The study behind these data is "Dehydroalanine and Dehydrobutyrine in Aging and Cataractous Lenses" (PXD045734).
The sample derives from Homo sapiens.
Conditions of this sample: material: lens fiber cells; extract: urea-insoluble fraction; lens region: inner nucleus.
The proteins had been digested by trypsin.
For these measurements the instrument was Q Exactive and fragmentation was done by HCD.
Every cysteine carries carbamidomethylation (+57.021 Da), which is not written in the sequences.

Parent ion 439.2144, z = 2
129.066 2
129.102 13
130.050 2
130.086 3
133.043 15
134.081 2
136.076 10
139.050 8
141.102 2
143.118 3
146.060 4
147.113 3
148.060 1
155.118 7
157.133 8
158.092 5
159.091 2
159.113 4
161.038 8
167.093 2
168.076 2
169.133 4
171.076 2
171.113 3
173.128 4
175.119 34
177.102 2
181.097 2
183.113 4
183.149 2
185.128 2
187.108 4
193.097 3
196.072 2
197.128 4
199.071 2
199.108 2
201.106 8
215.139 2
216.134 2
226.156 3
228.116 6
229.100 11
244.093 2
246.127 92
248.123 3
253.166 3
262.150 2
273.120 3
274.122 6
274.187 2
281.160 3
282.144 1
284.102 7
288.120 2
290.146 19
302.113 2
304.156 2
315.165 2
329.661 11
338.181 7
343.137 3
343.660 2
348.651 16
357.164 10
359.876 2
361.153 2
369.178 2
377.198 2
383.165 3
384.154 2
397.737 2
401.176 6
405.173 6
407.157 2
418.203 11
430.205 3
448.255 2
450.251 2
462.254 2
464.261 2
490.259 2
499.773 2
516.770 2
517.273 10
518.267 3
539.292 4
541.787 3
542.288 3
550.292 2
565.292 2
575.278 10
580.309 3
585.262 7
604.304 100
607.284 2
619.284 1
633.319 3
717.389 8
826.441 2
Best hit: CISVQDR - 99%
Mods: only the fixed ones
Molecular formula: C34H60N12O13S
Calculated mass: 876.4124 Da
Error: +2.2 ppm
Intensity explained: 52%
Cleavages seen: 6 of 6
Protein match: Gamma-crystallin B (CRYGB, P07316)
Neutral mass: 876.414 Da
Specificity: one end was not made by the enzyme
Peak assignments: y1 175.119, y2 290.146, y3 418.203, y4 517.273, y5 604.304, y6 717.389, b2 274.122, b3 361.153, y1-NH3 158.092, y2-NH3 273.120, y3-NH3 401.176, a1 133.043, a2 246.127, parent-H2O^2 430.205, int SV-CO 159.113, int SV 187.108, int QD 244.093, int SVQ 315.165